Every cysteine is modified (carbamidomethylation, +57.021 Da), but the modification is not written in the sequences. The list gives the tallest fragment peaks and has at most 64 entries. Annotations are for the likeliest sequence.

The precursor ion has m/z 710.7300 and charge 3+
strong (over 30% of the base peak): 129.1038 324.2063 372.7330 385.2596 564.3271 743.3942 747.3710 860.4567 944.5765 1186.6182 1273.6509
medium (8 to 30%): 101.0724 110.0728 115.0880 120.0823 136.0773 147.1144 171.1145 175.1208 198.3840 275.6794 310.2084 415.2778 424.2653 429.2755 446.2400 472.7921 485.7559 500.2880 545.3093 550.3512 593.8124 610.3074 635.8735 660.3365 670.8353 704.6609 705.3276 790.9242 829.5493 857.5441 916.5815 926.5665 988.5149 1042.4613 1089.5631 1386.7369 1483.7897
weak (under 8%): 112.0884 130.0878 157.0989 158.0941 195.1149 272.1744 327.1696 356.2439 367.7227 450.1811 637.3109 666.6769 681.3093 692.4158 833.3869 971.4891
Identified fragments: y7 at 747.3710; y11 at 1186.6182; b6(2+) at 324.2063; y8 at 860.4567; b7(2+) at 372.7330; y12 at 1273.6509; b9 at 944.5765; b5(2+) at 275.6794; b8 at 857.5441; y11(2+) at 593.8124; b9-H2O at 926.5665; b9(2+) at 472.7921; y1 at 175.1208; a8 at 829.5493; y5 at 545.3093; y9 at 988.5149; y10 at 1089.5631; y6 at 660.3365; y4 at 446.2400; b8(2+) at 429.2755; b5 at 550.3512; b12(2+) at 635.8735; a9 at 916.5815; y15(2+) at 790.9242; y14 at 1483.7897; y9-H2O(2+) at 485.7559; y13 at 1386.7369; immonium Q at 101.0724; immonium R-NH3 at 112.0884; y9-NH3 at 971.4891; int PTQ at 327.1696; b13(2+) at 692.4158; int PP at 195.1149; b3 at 356.2439; y1-NH3 at 158.0941; y2 at 272.1744
Call: RKAPPPPISPTQLSDVSSPR
Match probability: 99%
Chemical formula: C93H156N28O29
Calculated mass: 2129.1593 Da
Error: +4.2 ppm
Cleavages seen: 15 of 19
Source protein: Ankycorbin (RAI14, Q9P0K7)
Location: 273-292
Taxon: Homo sapiens
Precursor neutral mass: 2129.168 Da
Order not fixed by the main ion series: R1-A3

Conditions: Material from Homo sapiens was analysed. Peptides were generated by digestion with trypsin. Acquired with HCD fragmentation.